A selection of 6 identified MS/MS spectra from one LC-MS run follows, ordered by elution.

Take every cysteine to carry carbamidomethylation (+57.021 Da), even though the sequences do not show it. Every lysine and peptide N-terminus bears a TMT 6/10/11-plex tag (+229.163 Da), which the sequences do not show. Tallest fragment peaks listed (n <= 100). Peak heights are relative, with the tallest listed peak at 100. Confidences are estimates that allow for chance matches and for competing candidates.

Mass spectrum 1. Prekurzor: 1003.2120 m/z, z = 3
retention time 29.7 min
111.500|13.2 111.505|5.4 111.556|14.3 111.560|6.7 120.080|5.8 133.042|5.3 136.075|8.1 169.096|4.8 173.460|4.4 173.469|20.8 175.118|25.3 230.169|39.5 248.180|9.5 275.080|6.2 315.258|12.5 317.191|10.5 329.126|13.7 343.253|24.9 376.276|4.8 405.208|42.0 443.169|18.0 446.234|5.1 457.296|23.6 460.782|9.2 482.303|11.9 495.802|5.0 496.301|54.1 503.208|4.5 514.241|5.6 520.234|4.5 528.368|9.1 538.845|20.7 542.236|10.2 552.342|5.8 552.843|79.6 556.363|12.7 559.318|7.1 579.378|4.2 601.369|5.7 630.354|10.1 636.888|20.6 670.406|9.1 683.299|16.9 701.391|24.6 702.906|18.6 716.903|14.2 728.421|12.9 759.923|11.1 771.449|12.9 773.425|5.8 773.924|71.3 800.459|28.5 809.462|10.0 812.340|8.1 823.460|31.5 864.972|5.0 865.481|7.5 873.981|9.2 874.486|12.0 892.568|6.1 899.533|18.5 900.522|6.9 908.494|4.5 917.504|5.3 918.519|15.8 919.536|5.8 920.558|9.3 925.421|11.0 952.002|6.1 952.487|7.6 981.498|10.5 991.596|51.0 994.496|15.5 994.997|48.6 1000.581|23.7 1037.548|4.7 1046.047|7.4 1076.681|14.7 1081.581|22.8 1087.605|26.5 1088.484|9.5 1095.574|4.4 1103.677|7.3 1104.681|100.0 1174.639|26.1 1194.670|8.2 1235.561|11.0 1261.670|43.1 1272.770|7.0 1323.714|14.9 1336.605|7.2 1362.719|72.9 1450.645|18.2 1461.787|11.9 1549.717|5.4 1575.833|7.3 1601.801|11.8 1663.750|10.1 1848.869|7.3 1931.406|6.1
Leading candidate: EKGFAIPACNVTSSSTVVAALEAAR [99%]
Modifications: only the fixed ones
Formula: C125[13C]8H221N33[15N]2O41S
Matched intensity: 60%
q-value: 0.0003
Organism: Chaetomium thermophilum
Peak identities: 120.08 = immonium F, 133.04 = immonium C(cam), 169.10 = internal PA, 175.12 = y1, 230.17 = intact tag, 275.08 = internal CN, 317.19 = y3, 329.13 = internal PAC, 443.17 = internal PACN, 446.23 = y4, 460.78 = b4++, 496.30 = b5++, 542.24 = internal PACNV, 552.84 = b6++, 559.32 = y5, 601.37 = b7++, 630.35 = y6, 636.89 = b8++, 701.39 = y7, 716.90 = b9++, 773.92 = b10++, 800.46 = y8, 823.46 = b11++, 864.97 = b12-H2O++, 865.48 = b12-H2O++ isotope, 873.98 = b12++, 874.49 = b12++ isotope, 892.57 = a4, 899.53 = y9, 908.49 = b13-H2O++, 917.50 = b13++, 920.56 = b4, 952.00 = b14-H2O++, 991.60 = b5, 1000.58 = y10, 1046.05 = b16-H2O++, 1076.68 = a6, 1087.61 = y11, 1095.57 = b17-H2O++, 1104.68 = b6, 1174.64 = y12, 1261.67 = y13, 1272.77 = b8, 1362.72 = y14, 1461.79 = y15, 1575.83 = y16
Probably mixed in: LNVNTFYLEYDTER, charge 2, m/z 1003.50; its peaks: 405.21 = y3, 457.30 = b2, 520.23 = y4, 556.36 = b3, 670.41 = b4, 683.30 = y5, 771.45 = b5, 812.34 = y6, 918.52 = b6, 925.42 = y7, 1081.58 = b7, 1088.48 = y8, 1194.67 = b8, 1235.56 = y9, 1323.71 = b9, 1336.61 = y10, 1450.65 = y11, 1549.72 = y12, 1601.80 = b11, 1663.75 = y13

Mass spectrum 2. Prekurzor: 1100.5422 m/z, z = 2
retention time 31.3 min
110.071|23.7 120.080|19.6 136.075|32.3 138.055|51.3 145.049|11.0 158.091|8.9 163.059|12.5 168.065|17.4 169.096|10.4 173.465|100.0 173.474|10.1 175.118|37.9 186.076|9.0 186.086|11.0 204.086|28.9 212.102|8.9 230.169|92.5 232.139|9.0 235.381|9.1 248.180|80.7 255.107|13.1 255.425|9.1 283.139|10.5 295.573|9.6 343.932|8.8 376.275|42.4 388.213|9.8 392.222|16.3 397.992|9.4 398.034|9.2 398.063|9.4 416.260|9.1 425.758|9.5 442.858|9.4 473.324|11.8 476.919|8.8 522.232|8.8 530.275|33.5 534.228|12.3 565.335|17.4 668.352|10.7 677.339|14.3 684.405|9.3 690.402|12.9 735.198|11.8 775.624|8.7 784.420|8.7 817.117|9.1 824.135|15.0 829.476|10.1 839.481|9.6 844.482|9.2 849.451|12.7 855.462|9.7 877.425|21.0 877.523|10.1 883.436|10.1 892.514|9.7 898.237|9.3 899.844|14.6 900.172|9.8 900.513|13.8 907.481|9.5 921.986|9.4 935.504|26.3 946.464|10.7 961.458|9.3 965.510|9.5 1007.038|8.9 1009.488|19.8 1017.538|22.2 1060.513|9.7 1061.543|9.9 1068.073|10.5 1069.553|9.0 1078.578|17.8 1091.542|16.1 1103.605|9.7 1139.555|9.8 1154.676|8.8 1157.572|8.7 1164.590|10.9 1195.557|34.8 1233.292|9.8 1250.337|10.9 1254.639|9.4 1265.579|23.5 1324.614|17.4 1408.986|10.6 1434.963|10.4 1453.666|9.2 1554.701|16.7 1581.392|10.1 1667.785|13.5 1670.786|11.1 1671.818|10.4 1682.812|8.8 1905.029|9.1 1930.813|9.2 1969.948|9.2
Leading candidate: GQDFAEATSEPGLAFAFGR [90%]
Modifications: only the fixed ones
Formula: C96[13C]4H147N24[15N]O31
Matched intensity: 20%
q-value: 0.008
Organism: Chaetomium thermophilum
Peak identities: 120.08 = immonium F, 158.09 = y1-NH3, 175.12 = y1, 230.17 = intact tag, 232.14 = y2, 530.28 = b3, 668.35 = y6, 677.34 = b4, 877.43 = b6, 935.50 = y9, 1091.54 = precursor-H2O++, 1265.58 = b10

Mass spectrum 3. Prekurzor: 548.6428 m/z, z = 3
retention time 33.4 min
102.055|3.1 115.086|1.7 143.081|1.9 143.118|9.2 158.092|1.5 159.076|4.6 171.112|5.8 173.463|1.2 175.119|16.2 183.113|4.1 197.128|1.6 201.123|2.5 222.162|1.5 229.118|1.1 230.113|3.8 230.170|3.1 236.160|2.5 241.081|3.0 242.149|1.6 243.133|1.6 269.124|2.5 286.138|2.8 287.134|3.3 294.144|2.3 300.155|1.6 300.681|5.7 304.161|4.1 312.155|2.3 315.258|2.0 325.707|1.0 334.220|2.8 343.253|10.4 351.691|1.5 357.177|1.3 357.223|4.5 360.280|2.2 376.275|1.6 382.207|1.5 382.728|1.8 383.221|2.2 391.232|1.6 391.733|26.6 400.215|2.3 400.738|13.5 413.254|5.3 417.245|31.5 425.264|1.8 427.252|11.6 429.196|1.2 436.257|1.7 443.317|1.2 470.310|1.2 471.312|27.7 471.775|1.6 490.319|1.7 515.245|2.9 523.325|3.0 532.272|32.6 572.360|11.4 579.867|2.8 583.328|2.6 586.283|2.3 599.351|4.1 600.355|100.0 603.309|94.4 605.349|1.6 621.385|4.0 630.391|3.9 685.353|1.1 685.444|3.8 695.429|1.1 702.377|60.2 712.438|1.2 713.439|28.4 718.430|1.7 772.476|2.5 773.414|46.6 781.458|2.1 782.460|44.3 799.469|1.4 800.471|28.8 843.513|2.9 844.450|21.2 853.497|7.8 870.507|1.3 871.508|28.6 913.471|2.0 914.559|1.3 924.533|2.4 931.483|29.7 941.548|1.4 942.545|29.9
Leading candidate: LQELSAAVADLER [99%]
Modifications: only the fixed ones
Formula: C68[13C]4H123N18[15N]O24
Matched intensity: 84%
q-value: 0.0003
Organism: Chaetomium thermophilum
Peak identities: 102.06 = immonium E, 115.09 = internal AA-CO, 143.08 = internal AA, 143.12 = internal AV-CO, 158.09 = y1-NH3, 159.08 = internal SA, 171.11 = internal AV, 175.12 = y1, 183.11 = internal LS-H2O, 201.12 = internal LS, 229.12 = internal DL, 230.11 = internal SAA, 230.17 = intact tag, 242.15 = internal AAV, 243.13 = internal EL, 286.14 = internal VAD, 287.13 = y2-NH3, 300.16 = internal ADL, 304.16 = y2, 315.26 = a1, 343.25 = b1, 351.69 = y6++, 357.18 = internal AVAD, 400.22 = y3-NH3, 417.25 = y3, 429.20 = internal ADLE, 443.32 = a2, 471.31 = b2, 515.25 = y4-NH3, 532.27 = y4, 572.36 = a3, 583.33 = b3-NH3, 586.28 = y5-NH3, 600.36 = b3, 603.31 = y5, 685.35 = y6-NH3, 685.44 = a4, 695.43 = b4-H2O, 702.38 = y6, 713.44 = b4, 772.48 = a5, 773.41 = y7, 782.46 = b5-H2O, 800.47 = b5, 843.51 = a6, 844.45 = y8, 853.50 = b6-H2O, 871.51 = b6, 913.47 = y9-H2O, 924.53 = b7-H2O, 931.48 = y9, 942.55 = b7

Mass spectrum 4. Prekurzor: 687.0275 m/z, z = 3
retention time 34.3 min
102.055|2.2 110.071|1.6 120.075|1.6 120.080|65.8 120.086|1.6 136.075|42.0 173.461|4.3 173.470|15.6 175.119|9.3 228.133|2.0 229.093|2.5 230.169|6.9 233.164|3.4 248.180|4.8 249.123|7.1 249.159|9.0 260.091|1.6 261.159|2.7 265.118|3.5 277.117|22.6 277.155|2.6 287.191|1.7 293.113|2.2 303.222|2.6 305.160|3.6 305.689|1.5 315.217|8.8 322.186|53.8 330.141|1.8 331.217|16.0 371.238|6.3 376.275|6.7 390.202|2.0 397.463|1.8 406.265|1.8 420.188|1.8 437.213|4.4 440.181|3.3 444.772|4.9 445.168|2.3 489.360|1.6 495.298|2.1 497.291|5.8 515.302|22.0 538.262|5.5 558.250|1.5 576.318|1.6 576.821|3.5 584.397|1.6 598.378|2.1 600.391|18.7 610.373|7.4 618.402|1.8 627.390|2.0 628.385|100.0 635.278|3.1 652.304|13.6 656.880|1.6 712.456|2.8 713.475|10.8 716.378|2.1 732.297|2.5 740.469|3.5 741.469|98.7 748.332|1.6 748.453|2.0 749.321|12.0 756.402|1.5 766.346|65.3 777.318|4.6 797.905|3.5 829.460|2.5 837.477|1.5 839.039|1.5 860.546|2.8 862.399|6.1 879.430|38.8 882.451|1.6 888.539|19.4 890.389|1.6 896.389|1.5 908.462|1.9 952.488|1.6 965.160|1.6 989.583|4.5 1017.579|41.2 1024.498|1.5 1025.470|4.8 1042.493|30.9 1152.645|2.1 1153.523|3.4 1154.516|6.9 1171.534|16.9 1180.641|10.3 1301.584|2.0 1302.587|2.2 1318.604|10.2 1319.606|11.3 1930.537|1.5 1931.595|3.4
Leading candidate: TPSLIFEYINNTDFR [99%]
Modifications: only the fixed ones
Formula: C92[13C]4H144N21[15N]O28
Matched intensity: 87%
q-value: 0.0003
Organism: Chaetomium thermophilum
Peak identities: 102.06 = immonium E, 120.08 = immonium F, 136.08 = immonium Y, 175.12 = y1, 228.13 = internal IN, 229.09 = internal NN, 230.17 = intact tag, 233.16 = internal IF-CO, 249.12 = internal FE-CO, 249.16 = internal YI-CO, 261.16 = internal IF, 265.12 = internal EY-CO, 277.12 = internal FE, 277.16 = internal YI, 293.11 = internal EY, 303.22 = a1, 305.16 = y2-NH3, 322.19 = y2, 330.14 = internal NNT, 331.22 = b1, 390.20 = internal IFE, 420.19 = y3-NH3, 437.21 = y3, 440.18 = internal FEY, 445.17 = internal NNTD, 497.29 = b3-H2O, 515.30 = b3, 538.26 = y4, 600.39 = a4, 610.37 = b4-H2O, 628.39 = b4, 635.28 = y5-NH3, 652.30 = y5, 713.48 = a5, 741.47 = b5, 748.33 = y6-H2O, 749.32 = y6-NH3, 766.35 = y6, 860.55 = a6, 862.40 = y7-NH3, 879.43 = y7, 888.54 = b6, 989.58 = a7, 1017.58 = b7, 1025.47 = y8-NH3, 1042.49 = y8, 1152.65 = a8, 1153.52 = y9-H2O, 1154.52 = y9-NH3, 1171.53 = y9, 1180.64 = b8, 1301.58 = y10-NH3, 1302.59 = y10-NH3 isotope, 1318.60 = y10, 1319.61 = y10 isotope

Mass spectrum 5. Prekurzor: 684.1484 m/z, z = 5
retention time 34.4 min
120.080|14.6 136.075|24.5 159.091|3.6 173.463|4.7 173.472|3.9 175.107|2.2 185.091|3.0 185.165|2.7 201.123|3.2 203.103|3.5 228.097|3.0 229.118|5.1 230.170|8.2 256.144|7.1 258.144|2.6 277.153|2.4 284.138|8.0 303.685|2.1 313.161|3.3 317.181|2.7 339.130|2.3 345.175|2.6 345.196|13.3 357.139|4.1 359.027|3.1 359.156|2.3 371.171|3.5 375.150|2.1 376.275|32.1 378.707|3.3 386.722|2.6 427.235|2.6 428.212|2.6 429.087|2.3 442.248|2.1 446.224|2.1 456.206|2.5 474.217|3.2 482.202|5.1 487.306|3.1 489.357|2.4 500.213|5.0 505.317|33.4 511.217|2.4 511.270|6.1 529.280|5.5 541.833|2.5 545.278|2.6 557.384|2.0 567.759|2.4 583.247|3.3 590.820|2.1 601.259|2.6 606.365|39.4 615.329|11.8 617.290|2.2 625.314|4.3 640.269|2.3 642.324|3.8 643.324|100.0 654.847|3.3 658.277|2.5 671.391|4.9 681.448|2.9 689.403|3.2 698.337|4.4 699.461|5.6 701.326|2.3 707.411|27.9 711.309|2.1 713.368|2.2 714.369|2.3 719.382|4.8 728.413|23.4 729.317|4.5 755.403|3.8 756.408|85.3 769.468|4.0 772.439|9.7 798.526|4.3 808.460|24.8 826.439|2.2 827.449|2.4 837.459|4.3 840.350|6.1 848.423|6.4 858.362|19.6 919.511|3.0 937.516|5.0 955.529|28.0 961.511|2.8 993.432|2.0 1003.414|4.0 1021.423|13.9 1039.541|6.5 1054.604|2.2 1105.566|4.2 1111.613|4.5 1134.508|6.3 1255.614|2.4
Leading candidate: DPSNIPWSETGAEYIVESTGVFTTTEK [99%]
Modifications: only the fixed ones
Formula: C147[13C]8H236N32[15N]2O52
Matched intensity: 73%
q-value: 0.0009
Organism: Chaetomium thermophilum
Peak identities: 120.08 = immonium F, 136.08 = immonium Y, 159.09 = immonium W, 175.11 = internal TT-CO, 185.09 = internal PS, 201.12 = internal VE-CO, 203.10 = internal TT, 229.12 = internal VE, 230.17 = intact tag, 256.14 = internal PW-CO, 258.14 = internal TGV, 277.15 = internal YI, 284.14 = internal PW, 303.69 = y3++, 345.18 = internal STGV, 345.20 = b1, 359.16 = internal ETGA, 371.17 = internal PWS, 375.15 = internal SETG, 376.28 = y1, 442.25 = b2, 487.31 = y2-H2O, 500.21 = internal PWSE, 505.32 = y2, 511.27 = b3-H2O, 529.28 = b3, 601.26 = internal PWSET, 606.37 = y3, 615.33 = a4, 625.31 = b4-H2O, 643.32 = b4, 658.28 = internal PWSETG, 689.40 = y4-H2O, 707.41 = y4, 728.41 = a5, 755.40 = y12-H2O++, 756.41 = b5, 808.46 = y5, 937.52 = y6-H2O, 955.53 = y6, 1039.54 = b7, 1054.60 = y7, 1111.61 = y8, 1255.61 = b9

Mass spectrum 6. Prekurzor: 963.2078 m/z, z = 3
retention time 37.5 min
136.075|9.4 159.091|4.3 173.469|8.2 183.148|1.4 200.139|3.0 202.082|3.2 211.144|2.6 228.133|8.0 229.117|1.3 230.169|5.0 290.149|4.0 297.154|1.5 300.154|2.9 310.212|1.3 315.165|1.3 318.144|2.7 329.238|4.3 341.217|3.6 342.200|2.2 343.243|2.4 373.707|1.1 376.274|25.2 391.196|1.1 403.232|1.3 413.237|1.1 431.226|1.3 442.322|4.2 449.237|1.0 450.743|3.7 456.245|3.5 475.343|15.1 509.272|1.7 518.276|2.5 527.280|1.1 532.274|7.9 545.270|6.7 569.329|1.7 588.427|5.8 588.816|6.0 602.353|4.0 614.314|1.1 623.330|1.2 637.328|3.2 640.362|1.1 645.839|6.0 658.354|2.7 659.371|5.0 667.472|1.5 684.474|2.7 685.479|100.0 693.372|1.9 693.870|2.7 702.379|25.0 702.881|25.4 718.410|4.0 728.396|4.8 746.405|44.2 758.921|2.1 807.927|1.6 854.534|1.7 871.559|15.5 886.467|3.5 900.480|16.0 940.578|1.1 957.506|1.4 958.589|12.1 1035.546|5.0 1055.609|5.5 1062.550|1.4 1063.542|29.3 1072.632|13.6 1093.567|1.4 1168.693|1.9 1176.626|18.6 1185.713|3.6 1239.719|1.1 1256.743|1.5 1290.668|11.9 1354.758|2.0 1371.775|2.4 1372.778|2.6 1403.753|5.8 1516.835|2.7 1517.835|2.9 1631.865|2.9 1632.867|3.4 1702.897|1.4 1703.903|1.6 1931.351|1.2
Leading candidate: VLCGSPGYINLLDALNSWPLVK [99%]
Modifications: only the fixed ones
Formula: C128[13C]8H217N29[15N]2O35S
Matched intensity: 79%
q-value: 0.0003
Organism: Chaetomium thermophilum
Peak identities: 136.08 = immonium Y, 159.09 = immonium W, 183.15 = internal PL-CO, 200.14 = internal IN-CO, 202.08 = internal NS, 211.14 = internal PL, 228.13 = internal IN, 229.12 = internal LD, 230.17 = intact tag, 297.15 = internal LNS-H2O, 300.15 = internal LDA, 310.21 = internal PLV, 315.17 = internal LNS, 318.14 = internal PGY, 329.24 = b1, 341.22 = internal INL, 342.20 = internal LLD, 343.24 = y4++, 376.27 = y1, 391.20 = internal YIN, 413.24 = internal LLDA, 431.23 = internal PGYI, 442.32 = b2, 456.25 = internal NLLD, 475.34 = y2, 545.27 = internal PGYIN, 588.43 = y3, 602.35 = b3, 658.35 = internal PGYINL, 659.37 = b4, 667.47 = y4-H2O, 685.48 = y4, 718.41 = a5, 728.40 = b5-H2O, 746.41 = b5, 854.53 = y5-NH3, 871.56 = y5, 900.48 = b7, 940.58 = y6-H2O, 958.59 = y6, 1035.55 = a8, 1055.61 = y7-NH3, 1063.54 = b8, 1072.63 = y7, 1168.69 = y8-NH3, 1176.63 = b9, 1185.71 = y8, 1239.72 = y9-NH3, 1256.74 = y9, 1290.67 = b10, 1354.76 = y10-NH3, 1371.78 = y10, 1372.78 = y10 isotope, 1403.75 = b11, 1516.84 = b12, 1517.84 = b12 isotope, 1631.87 = b13, 1632.87 = b13 isotope, 1702.90 = b14, 1703.90 = b14 isotope

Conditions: The sample was taken from Thermochaetoides thermophila. The sample: strain: CGMCC 3.17990; material: mycelium; medium: CCM medium; time: 3 days growth; temperature: 30, 50 and 55 °C mixed in one TMT set; fraction: 17. Digested with trypsin. Note that the data were acquired on Q Exactive Plus with HCD fragmentation.